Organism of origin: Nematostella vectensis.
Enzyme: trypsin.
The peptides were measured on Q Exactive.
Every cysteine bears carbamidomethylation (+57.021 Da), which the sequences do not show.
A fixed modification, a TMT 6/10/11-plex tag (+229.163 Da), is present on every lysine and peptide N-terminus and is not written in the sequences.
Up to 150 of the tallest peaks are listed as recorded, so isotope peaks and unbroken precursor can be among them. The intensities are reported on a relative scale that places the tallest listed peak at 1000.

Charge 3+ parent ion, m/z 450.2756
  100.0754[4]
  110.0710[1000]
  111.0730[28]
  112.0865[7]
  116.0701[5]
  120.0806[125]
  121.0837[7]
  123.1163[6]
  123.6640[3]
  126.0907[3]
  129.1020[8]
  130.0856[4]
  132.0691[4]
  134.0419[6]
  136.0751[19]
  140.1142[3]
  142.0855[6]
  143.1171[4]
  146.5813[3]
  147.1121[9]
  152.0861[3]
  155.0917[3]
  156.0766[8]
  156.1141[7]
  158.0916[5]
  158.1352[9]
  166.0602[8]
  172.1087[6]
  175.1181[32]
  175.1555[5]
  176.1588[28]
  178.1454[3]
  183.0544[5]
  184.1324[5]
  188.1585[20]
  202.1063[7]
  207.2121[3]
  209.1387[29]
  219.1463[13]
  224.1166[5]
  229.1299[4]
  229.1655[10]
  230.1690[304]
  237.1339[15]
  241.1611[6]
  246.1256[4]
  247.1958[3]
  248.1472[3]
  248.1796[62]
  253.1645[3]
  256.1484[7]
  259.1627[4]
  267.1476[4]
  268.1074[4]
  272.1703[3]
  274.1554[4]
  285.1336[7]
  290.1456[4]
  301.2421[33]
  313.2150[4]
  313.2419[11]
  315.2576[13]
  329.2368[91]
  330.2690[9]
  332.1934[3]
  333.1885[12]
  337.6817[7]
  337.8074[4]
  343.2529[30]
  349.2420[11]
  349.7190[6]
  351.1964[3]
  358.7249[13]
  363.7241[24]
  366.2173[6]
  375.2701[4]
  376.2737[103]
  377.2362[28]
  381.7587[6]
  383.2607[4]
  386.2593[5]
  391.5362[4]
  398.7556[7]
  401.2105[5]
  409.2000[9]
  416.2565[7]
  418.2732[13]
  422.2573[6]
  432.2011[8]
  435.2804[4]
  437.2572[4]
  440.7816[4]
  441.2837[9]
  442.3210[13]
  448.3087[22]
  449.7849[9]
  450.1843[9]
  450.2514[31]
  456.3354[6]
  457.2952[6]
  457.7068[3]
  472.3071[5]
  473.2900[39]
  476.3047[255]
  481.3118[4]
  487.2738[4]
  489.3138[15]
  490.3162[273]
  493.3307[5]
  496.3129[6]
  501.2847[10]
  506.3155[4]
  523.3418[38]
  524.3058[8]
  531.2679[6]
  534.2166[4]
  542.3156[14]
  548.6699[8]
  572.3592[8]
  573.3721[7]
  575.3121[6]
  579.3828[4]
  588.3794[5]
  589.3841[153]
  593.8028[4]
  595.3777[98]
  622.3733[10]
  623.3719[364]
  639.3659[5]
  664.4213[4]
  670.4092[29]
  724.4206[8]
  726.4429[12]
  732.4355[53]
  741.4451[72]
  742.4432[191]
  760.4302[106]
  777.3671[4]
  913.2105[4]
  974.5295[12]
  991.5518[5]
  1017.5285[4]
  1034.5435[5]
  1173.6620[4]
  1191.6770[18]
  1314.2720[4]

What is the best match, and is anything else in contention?
- VFFHVNK (almost certain)

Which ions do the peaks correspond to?
| m/z | ion |
|---|---|
| 110.0710 | Imm-H |
| 111.0730 | Imm-H+i |
| 120.0806 | Imm-F |
| 121.0837 | Imm-F+i |
| 209.1387 | int HV-CO |
| 230.1690 | whole tag |
| 237.1339 | int HV |
| 285.1336 | int FH |
| 301.2421 | a1 |
| 329.2368 | b1 |
| 363.7241 | y4²⁺ |
| 376.2737 | y1 |
| 432.2011 | int FFH |
| 437.2572 | y5²⁺ |
| 448.3087 | a2 |
| 472.3071 | y2-H2O |
| 473.2900 | y2-NH3 |
| 476.3047 | b2 |
| 487.2738 | b6²⁺ |
| 490.3162 | y2 |
| 531.2679 | int FFHV |
| 572.3592 | y3-NH3 |
| 589.3841 | y3 |
| 595.3777 | a3 |
| 623.3719 | b3 |
| 726.4429 | y4 |
| 732.4355 | a4 |
| 760.4302 | b4 |